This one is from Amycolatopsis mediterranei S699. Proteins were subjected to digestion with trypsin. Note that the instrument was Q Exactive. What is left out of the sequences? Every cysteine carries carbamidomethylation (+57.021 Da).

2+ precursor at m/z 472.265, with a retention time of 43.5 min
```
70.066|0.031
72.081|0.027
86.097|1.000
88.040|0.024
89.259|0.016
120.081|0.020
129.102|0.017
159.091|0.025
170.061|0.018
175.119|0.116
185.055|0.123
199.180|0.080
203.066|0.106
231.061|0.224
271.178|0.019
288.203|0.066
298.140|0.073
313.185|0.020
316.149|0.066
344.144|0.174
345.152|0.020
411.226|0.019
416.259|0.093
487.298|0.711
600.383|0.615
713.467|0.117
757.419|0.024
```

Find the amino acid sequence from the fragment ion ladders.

Precursor m/z 472.265 at 2+ works out to 942.515 Da neutral mass.

y series (read from the C-terminus; start 19.018, water plus a proton):
y1 175.119: +156.101 = R
y2 288.203: +113.084 = L/I
y3 416.259: +128.056 = Q
y4 487.298: +71.039 = A
y5 600.383: +113.085 = L/I
y6 713.467: +113.084 = L/I
How far from the last y ion to MH+? 230.06 = a mass that would fit D + D

Start at 1.007 (a proton) and follow the b series from the N-terminus:
b2 231.061: +230.054 = a mass that would fit D + D
b3 344.144: +113.083 = L/I

Partial sequence: [gap 230.054]LLAQLR. I and L are not distinguished.

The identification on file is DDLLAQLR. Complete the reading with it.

Gap 230.054 -> DD (230.054)
The peptide's calculated mass is 942.513 Da.

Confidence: confident
Peak labels:
86.097: imm. L/I
487.298: y4
600.383: y5
231.061: b2
344.144: b3
713.467: y6
175.119: y1
203.066: a2
416.259: y3
288.203: y2
316.149: a3
88.040: a1
313.185: internal LAQ
271.178: y2-NH3